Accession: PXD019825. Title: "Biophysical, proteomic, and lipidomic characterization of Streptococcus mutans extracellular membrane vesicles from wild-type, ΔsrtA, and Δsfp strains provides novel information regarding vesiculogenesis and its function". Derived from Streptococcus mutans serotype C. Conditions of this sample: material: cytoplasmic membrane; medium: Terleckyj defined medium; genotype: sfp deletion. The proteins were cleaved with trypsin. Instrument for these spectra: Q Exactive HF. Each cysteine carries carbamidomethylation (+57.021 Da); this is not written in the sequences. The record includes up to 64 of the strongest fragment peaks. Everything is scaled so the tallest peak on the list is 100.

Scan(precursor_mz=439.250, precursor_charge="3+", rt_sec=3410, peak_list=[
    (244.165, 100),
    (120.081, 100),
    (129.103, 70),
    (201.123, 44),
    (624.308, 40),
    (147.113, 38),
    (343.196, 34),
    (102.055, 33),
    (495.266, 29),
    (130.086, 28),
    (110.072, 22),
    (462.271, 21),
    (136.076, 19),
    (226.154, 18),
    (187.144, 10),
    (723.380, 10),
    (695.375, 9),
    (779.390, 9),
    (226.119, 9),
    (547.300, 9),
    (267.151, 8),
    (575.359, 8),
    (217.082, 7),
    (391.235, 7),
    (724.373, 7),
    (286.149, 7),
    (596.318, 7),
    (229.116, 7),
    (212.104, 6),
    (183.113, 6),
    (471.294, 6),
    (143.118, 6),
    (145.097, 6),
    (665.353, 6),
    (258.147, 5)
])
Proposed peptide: ENIREVIAFPK
ID confidence: very strong, 99%
PTMs: none
Formula: C60H98N16O17
Calculated monoisotopic mass: 1314.7296 Da
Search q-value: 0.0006
Protein's organism: Streptococcus mutans
Observed mass: 1314.728 Da
Order taken from the database: E1-V6
Annotation:
- a1, 102.055
- immonium F, 120.081
- y1-H2O, 129.103
- y1-NH3, 130.086
- y1, 147.113
- int. EV-CO, 201.123
- y2-H2O, 226.154
- int. EV, 229.116
- y2, 244.165
- int. RE, 286.149
- y3, 391.235
- y4, 462.271
- b4-H2O, 495.266
- y5, 575.359
- b5-H2O, 624.308
- b6-H2O, 723.380